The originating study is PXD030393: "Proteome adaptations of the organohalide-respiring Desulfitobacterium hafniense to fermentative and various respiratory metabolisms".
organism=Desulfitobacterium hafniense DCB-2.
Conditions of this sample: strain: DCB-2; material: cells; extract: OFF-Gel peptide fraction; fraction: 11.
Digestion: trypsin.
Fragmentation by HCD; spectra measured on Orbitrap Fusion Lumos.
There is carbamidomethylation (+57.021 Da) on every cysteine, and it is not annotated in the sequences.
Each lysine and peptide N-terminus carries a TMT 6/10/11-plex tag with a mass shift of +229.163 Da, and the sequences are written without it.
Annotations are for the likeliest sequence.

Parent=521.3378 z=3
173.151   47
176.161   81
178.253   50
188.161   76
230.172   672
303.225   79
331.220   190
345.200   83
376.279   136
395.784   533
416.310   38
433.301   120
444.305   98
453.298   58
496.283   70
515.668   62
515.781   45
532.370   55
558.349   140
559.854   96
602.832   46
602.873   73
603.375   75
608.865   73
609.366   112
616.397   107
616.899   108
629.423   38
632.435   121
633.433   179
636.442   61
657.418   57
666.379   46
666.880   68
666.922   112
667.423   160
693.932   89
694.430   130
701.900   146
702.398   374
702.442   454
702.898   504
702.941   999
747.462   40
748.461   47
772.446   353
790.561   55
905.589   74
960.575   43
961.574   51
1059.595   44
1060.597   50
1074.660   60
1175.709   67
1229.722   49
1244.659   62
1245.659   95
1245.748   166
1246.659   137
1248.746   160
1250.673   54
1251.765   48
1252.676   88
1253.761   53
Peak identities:
- y1 +K, 376.279
- y3 +GK, 790.561
- y3²⁺, 395.784
- y4 +D, 905.589
- y4²⁺, 453.298
- y6²⁺ +NV, 559.854
- y7²⁺ +I, 616.397
- b1 +T, 331.220
- b2 +I, 444.305
- b3 +N, 558.349
- b4 +V, 657.418
- b5 +D, 772.446
- a1, 303.225
- a2, 416.310
- a4, 629.423
- precursor-NH3³⁺, 515.668
- whole tag, 230.172
- y7²⁺ 13C, 616.899
Proposed sequence: TINVDGKK
ID confidence: high
Alternatives: none in contention
Intensity explained: 33%; Cleavages seen: 6 of 7; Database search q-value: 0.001; Source protein: Large ribosomal subunit protein uL23 (rplW, B8G1W8); Taxon: Desulfitobacterium hafniense; Order not fixed by the main ion series: G6-K7